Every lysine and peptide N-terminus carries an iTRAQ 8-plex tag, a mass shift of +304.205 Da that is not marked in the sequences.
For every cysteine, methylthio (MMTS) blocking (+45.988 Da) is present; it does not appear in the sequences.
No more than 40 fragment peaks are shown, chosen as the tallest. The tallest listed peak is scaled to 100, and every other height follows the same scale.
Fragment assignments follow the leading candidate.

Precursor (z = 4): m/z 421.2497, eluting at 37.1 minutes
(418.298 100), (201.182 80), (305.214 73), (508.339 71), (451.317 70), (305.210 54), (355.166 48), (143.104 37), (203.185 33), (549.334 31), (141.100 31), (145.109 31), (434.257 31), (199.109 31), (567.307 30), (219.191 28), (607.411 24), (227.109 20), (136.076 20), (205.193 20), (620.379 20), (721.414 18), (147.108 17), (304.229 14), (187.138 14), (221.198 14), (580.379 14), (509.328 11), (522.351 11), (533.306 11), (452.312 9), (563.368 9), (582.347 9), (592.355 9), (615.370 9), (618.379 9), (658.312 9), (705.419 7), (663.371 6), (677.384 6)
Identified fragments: 451.317 [y1]; 508.339 [y2]; 607.411 [y3]; 418.298 [b1]; 549.334 [b2]; 620.379 [b3]; 721.414 [b4]; 305.214 [whole tag]
Suggested sequence: IMATPEQVGK
Match confidence: 0.99
Mods: only the fixed ones; Theoretical neutral mass: 1680.9694 Da; Precursor mass error: +0.2 ppm; Share of listed intensity explained: 37%; Protein match: X-ray repair cross-complementing protein 6 (XRCC6, P12956)

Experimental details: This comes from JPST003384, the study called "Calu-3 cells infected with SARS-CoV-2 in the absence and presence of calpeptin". The sample is from Homo sapiens. Sample conditions: strain: Calu-3; material: cells. The digesting enzyme was trypsin. Run on TripleTOF 5600.